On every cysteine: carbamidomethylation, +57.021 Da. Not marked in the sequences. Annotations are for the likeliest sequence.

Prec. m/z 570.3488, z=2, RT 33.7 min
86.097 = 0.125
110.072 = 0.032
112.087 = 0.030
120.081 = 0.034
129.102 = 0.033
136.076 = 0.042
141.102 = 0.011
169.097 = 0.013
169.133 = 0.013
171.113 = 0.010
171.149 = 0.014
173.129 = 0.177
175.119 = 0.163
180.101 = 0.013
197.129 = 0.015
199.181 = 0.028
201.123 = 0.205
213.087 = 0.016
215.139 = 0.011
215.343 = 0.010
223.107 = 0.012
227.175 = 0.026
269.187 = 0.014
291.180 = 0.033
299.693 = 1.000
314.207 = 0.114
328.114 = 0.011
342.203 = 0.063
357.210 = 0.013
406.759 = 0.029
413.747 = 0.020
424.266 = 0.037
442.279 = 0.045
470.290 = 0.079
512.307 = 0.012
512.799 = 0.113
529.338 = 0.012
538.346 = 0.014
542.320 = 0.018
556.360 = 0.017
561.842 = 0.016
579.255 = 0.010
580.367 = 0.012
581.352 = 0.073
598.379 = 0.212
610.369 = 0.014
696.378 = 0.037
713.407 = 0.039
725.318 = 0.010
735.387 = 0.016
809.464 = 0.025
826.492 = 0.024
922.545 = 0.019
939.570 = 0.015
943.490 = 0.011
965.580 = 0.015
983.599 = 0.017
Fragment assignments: imm L/I 86.10 | imm R-17 112.09 | internal PA-28 141.10 | internal PA 169.10 | internal AV 171.11 | a2 173.13 | y1 175.12 | internal IL-28 199.18 | b2 201.12 | internal DP 213.09 | internal IL 227.18 | y5-17^2 291.18 | y5^2 299.69 | b3 314.21 | internal LLD 342.20 | y6^2 357.21 | y7^2 413.75 | internal PAVR 424.27 | y8^2 470.29 | b5 542.32 | precursor-17^2 561.84 | y5-17 581.35 | y5 598.38 | y6-17 696.38 | y6 713.41 | y7 826.49 | y8-17 922.55 | y8 939.57 | b9 965.58
Likeliest peptide: SILLDPAVRR
Confidence: 99%
Monoisotopic mass: 1138.6822 Da
Precursor error: +0.7 ppm
Explained intensity: 81%
Taxon: Frankia alni
Observed mass: 1138.683 Da
Residues whose order the peaks leave open: S1-I2, P6-R9

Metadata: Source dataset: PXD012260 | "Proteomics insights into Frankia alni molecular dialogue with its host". The sample is from Frankia alni ACN14a. The sample: strain: ACN14a. For digestion, trypsin was used. Instrument for these spectra: Q Exactive.